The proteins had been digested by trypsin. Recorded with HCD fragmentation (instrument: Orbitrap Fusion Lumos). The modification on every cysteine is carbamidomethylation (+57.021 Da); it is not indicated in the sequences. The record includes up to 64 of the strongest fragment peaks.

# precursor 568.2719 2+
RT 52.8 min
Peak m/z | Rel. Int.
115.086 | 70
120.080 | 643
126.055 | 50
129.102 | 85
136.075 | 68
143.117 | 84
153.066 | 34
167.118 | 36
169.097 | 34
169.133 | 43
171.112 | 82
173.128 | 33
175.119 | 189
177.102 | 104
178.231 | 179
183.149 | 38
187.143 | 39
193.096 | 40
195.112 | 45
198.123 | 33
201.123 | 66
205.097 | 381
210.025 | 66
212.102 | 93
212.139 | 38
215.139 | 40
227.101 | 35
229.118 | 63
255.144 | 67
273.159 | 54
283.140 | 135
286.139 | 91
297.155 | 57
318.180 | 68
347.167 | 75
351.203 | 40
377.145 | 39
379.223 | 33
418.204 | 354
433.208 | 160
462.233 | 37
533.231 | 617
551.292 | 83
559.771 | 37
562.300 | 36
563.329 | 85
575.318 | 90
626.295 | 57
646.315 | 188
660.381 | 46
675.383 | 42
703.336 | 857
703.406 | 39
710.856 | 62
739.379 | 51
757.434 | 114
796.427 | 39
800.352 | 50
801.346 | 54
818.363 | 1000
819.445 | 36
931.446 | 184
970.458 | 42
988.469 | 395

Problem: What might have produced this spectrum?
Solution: FGLDGIDAGDR (almost certain, 99%)

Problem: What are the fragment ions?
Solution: 120.08 immonium F, 143.12 int. GL-CO, 171.11 int. GL, 175.12 y1, 177.10 a2, 201.12 int. LD-CO, 205.10 b2, 229.12 int. LD, 286.14 int. GLD, 318.18 b3, 347.17 y3, 418.20 y4, 433.21 b4, 533.23 y5, 646.32 y6, 703.34 y7, 800.35 y8-H2O, 818.36 y8, 931.45 y9, 970.46 y10-H2O, 988.47 y10

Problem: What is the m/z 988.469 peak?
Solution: The signal at m/z 988.469 corresponds to y10, namely the last 10 residues (GLDGIDAGDR), charge 1+.